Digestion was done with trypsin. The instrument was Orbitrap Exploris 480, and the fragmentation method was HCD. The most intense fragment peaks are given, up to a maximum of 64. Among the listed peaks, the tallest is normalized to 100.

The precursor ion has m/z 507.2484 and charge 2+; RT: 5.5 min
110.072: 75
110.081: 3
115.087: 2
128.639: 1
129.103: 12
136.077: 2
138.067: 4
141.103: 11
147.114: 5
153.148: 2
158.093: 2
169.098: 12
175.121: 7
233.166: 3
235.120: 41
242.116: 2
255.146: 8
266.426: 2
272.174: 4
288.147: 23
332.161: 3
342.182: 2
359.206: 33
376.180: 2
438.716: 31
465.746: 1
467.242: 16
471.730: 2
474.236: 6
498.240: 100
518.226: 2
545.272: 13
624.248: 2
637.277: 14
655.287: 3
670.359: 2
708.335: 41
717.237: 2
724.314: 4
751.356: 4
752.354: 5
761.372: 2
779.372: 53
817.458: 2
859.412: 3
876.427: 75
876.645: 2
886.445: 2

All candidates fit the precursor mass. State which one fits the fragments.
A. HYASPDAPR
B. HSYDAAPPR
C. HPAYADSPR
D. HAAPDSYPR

Select C (HPAYADSPR). Ion matches (b and y): 4 for A, 4 for B, 11 for C and 4 for D.

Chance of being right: 0.99
Annotated peaks:
imm H	110.072
imm Y	136.077
internal PA-CO	141.103
y1-NH3	158.093
internal PA	169.098
y1	175.121
b2	235.120
y2-NH3	255.146
y2	272.174
b3-H2O	288.147
internal PAY	332.161
y3-NH3	342.182
y3	359.206
y8^2	438.716
y4	474.236
precursor-H2O^2	498.240
internal PAYAD	518.226
y5	545.272
b6-H2O	637.277
b6	655.287
y6	708.335
b7-H2O	724.314
y7	779.372
y8	876.427